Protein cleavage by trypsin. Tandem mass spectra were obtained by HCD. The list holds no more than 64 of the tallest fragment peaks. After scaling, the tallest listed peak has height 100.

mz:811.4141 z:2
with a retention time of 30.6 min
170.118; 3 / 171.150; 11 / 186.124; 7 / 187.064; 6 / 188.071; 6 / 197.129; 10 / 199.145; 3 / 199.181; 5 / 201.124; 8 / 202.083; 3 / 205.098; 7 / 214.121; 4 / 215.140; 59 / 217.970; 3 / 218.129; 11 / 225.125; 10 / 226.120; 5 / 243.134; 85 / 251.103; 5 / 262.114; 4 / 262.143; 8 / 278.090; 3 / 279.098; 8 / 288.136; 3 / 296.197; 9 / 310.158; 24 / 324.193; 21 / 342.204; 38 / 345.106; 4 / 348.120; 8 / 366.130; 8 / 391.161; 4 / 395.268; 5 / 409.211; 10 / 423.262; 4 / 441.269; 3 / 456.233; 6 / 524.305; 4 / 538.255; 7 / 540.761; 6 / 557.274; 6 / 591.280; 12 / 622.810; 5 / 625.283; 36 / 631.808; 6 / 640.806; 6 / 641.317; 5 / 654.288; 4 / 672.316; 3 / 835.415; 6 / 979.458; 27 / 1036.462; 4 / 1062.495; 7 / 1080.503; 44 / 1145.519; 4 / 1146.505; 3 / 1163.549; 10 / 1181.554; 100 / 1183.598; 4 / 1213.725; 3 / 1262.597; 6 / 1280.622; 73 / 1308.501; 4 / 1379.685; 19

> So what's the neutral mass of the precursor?
1620.814 Da = 2 × (m/z − 1.00728).

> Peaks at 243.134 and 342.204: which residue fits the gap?
Difference 99.070, in line with valine (V) (residue mass 99.068).

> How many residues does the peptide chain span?
Peptide length = 12 residues.

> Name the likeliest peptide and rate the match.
{"ELVVTTK[+226.0776]SEFDK": "fairly confident, 90%"}

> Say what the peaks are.
262.14 (y2); 409.21 (y3); 538.26 (y4); 625.28 (y5); 979.46 (y6); 1080.50 (y7); 540.76 (y7++); 1181.55 (y8); 591.28 (y8++); 1280.62 (y9); 640.81 (y9++); 1379.69 (y10); 243.13 (b2); 342.20 (b3); 441.27 (b4); 1062.50 (y7-H2O); 1163.55 (y8-H2O); 1262.60 (y9-H2O); 631.81 (y9-H2O++); 225.13 (b2-H2O); 324.19 (b3-H2O); 423.26 (b4-H2O); 524.31 (b5-H2O); 215.14 (a2); 171.15 (int VV-CO); 199.15 (int VV); 201.12 (int VT); 557.27 (int TTK[+226.0776])

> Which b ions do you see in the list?
b2, b3 and b4.